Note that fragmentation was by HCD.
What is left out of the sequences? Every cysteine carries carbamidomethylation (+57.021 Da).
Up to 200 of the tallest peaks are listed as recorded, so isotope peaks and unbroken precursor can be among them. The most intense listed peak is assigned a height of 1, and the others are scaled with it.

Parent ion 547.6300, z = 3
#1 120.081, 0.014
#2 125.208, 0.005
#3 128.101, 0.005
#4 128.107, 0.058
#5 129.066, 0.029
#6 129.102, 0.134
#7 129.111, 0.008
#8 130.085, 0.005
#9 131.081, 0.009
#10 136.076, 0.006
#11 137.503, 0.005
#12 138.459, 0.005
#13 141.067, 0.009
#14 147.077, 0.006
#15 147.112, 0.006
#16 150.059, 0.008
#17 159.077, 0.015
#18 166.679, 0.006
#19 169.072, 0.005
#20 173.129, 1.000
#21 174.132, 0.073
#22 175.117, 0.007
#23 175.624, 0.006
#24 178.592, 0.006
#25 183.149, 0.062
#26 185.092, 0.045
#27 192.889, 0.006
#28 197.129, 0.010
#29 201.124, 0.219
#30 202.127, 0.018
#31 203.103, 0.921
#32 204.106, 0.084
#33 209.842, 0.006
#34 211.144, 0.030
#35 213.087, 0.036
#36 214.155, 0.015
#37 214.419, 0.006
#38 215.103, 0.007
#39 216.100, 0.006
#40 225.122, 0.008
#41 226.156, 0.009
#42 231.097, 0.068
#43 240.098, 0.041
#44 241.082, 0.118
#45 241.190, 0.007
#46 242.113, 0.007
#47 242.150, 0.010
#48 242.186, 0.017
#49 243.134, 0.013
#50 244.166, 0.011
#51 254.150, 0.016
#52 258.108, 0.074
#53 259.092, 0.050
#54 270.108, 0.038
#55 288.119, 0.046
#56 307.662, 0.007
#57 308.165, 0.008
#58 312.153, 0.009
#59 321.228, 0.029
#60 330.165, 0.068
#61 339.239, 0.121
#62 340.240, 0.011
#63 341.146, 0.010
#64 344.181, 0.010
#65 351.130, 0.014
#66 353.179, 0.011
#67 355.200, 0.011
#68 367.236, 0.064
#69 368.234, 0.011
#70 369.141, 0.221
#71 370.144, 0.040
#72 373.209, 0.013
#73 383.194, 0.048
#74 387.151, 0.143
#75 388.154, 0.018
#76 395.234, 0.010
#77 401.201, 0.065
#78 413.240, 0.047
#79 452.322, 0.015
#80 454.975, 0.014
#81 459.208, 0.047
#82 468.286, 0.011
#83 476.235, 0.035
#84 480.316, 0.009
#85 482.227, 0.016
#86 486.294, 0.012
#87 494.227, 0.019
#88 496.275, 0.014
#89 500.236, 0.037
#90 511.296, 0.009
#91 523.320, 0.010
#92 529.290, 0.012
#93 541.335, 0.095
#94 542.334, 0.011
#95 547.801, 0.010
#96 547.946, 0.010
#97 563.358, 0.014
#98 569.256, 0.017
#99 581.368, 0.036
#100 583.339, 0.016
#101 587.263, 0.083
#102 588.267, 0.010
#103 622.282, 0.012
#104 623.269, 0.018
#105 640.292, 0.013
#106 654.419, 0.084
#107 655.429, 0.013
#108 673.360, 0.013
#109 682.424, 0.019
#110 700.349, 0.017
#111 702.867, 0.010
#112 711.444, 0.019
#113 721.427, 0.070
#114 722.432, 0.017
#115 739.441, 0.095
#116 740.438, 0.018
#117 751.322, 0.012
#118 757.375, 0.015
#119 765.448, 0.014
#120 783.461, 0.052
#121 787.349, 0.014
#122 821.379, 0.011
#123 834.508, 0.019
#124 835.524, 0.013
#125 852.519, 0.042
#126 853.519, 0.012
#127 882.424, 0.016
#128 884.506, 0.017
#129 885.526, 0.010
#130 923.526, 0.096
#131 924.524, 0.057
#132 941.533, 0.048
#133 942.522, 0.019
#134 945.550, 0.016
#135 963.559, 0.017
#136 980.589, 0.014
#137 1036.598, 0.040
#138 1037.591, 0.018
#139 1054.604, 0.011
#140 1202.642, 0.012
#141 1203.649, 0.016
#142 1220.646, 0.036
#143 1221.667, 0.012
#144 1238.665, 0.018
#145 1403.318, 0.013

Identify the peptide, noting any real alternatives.
SIEEQLGTEIKPIPS
Probability: 99%

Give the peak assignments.
131.081 -> int. GT-28, 141.067 -> int. GT-18, 159.077 -> int. GT, 173.129 -> a2, 174.132 -> a2 isotope, 183.149 -> int. PI-28, 185.092 -> y2-18, 201.124 -> b2, 202.127 -> b2 isotope, 203.103 -> y2, 204.106 -> y2 isotope, 211.144 -> int. PI, 213.087 -> int. TE-18, 214.155 -> int. QL-28, 225.122 -> int. IE-18, 226.156 -> int. KP, 231.097 -> int. TE, 240.098 -> int. EQ-18, 241.082 -> int. EE-18, 242.150 -> int. QL, 242.186 -> int. IK, 243.134 -> int. IE, 258.108 -> int. EQ, 259.092 -> int. EE, 270.108 -> int. GTE-18, 288.119 -> int. GTE, 312.153 -> b3-18, 330.165 -> b3, 339.239 -> int. IKP, 340.240 -> int. IKP isotope, 344.181 -> int. TEI, 369.141 -> int. EEQ-18, 370.144 -> int. EEQ-18 isotope, 387.151 -> int. EEQ, 388.154 -> int. EEQ isotope, 395.234 -> y4-18, 401.201 -> int. LGTE, 413.240 -> y4, 452.322 -> int. IKPI, 459.208 -> b4, 500.236 -> int. IEEQ, 523.320 -> y5-18, 541.335 -> y5, 542.334 -> y5 isotope, 569.256 -> b5-18, 587.263 -> b5, 588.267 -> b5 isotope, 654.419 -> y6, 700.349 -> b6, 757.375 -> b7, 765.448 -> y7-18, 783.461 -> y7, 884.506 -> y8, 923.526 -> y9-18, 924.524 -> y9-18 isotope, 941.533 -> y9, 1036.598 -> y10-18, 1054.604 -> y10

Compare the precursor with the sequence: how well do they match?
Since the calculated m/z is 547.6296, the error works out to +0.8 ppm.

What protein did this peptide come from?
Probable ATP-dependent RNA helicase DDX6 (DDX6, P26196), residues 448 to 462.

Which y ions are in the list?
y2, y4, y5, y6, y7, y8, y9 and y10.